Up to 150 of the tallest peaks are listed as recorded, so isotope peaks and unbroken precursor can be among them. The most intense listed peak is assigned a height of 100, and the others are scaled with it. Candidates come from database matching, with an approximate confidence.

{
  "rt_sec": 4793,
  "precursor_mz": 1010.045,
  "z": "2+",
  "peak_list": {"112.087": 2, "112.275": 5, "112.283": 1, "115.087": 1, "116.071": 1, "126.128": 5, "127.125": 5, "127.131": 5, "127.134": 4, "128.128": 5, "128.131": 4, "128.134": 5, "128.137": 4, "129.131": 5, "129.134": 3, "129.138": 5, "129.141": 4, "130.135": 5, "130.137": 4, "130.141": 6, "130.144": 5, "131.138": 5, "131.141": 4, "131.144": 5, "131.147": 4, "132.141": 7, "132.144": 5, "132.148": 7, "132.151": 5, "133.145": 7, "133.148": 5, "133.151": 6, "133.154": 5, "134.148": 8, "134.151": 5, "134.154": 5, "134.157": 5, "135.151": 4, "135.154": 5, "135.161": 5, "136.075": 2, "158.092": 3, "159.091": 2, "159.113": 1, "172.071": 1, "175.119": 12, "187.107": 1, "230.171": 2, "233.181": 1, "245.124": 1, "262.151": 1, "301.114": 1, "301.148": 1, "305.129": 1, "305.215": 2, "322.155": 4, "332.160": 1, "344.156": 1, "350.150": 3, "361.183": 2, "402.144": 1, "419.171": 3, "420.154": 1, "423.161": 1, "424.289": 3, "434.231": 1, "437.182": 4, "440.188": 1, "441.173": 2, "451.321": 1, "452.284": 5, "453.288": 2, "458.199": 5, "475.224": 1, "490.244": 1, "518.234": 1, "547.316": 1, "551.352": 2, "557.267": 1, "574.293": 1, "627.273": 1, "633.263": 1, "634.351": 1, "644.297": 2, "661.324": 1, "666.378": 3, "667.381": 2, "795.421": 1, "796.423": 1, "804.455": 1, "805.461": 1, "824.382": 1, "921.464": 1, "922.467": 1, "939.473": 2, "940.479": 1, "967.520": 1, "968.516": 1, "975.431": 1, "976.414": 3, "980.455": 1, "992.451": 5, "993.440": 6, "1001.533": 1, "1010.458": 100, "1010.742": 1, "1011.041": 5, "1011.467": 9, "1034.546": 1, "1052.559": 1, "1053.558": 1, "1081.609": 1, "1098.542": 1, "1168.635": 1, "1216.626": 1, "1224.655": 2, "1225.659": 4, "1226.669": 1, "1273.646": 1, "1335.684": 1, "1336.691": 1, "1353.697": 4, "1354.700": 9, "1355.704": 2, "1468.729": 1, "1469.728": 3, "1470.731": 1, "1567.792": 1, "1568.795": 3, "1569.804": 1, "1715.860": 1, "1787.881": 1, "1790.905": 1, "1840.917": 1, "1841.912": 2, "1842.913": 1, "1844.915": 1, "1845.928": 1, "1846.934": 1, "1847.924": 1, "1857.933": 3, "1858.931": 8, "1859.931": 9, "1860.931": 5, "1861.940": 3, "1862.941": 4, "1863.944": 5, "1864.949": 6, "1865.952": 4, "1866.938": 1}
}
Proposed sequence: (tmtpro)-FVDEGSLYGLSIATSR
Match probability: 0.99
PTMs: a TMTpro tag on the N-terminus | Elemental formula: C84[13C]7H144N20[15N]2O29 | Theoretical neutral mass: 2018.0645 Da | Intensity explained: 46% | Backbone bonds with an ion: 12 of 15 | Source protein: U3 small nucleolar RNA-associated protein 18 homolog (UTP18, Q9Y5J1) | Location: 420-435 | Organism: Homo sapiens | Observed mass: 2018.075 Da
Ions assigned:
175.119,y1
262.151,y2
434.231,y4
547.316,y5
634.351,y6
804.455,y8
967.520,y9
1224.655,y12
1353.697,y13
1468.729,y14
1567.792,y15
452.284,b1
551.352,b2
666.378,b3
795.421,b4
939.473,b6
1052.559,b7
158.092,y1-17
245.124,y2-17
1335.684,y13-18
921.464,b6-18
1034.546,b7-18
424.289,a1
1001.533,parent-17^2
112.087,immonium R-17
136.075,immonium Y
305.215,cleaved tag
126.128,reporter ion
127.125,reporter ion
127.131,reporter ion
127.134,reporter ion
128.128,reporter ion
128.131,reporter ion
128.134,reporter ion
128.137,reporter ion
129.131,reporter ion
129.134,reporter ion
129.138,reporter ion
129.141,reporter ion
130.135,reporter ion
130.137,reporter ion
130.141,reporter ion
130.144,reporter ion
131.138,reporter ion
131.141,reporter ion
131.144,reporter ion
131.147,reporter ion
132.141,reporter ion
132.144,reporter ion
132.148,reporter ion
132.151,reporter ion
133.145,reporter ion
133.148,reporter ion
133.151,reporter ion
133.154,reporter ion
134.148,reporter ion
134.151,reporter ion
134.154,reporter ion
134.157,reporter ion
135.151,reporter ion
135.154,reporter ion
135.161,reporter ion
453.288,b1 isotope
667.381,b3 isotope
796.423,b4 isotope
805.461,y8 isotope
940.479,b6 isotope
968.516,y9 isotope
1053.558,b7 isotope

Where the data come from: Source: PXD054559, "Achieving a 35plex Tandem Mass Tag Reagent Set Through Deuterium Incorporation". Organism of origin: Homo sapiens. Sample details: material: cells. Enzyme used for proteolysis: trypsin. The method of fragmentation was HCD.